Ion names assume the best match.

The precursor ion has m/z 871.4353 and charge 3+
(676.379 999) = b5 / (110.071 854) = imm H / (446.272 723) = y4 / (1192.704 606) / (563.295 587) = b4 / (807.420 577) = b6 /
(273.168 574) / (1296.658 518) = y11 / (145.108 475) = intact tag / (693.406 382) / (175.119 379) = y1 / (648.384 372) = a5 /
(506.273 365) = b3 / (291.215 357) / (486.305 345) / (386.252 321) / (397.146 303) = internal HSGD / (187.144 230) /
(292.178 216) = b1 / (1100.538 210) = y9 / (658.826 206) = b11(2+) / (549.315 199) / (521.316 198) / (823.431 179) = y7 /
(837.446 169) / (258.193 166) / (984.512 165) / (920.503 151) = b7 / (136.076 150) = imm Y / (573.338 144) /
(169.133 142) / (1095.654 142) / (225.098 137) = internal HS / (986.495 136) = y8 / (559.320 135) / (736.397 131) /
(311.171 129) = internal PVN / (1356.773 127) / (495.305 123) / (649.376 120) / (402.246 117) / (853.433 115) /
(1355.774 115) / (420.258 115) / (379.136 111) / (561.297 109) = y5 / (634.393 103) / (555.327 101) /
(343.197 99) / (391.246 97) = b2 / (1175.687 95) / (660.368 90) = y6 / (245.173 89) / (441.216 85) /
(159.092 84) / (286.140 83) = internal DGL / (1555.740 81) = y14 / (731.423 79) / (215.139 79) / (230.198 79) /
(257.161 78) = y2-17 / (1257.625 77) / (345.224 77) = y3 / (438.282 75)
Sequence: (+144.10)-FVDGLMIHSGDPVNYYVDTAVR
ID confidence: 0.99
Mods: an iTRAQ 4-plex tag on the N-terminus
Calculated mass: 2611.2863 Da
Error: -0.8 ppm
Cleavages seen: 17 of 21
Neutral mass: 2611.284 Da
Residues whose order the peaks leave open: S9-D11, P12-V13, A20-V21

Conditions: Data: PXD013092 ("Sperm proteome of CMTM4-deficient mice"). The material is from Mus musculus. Digested with trypsin. Mass spectrometer used: Q Exactive.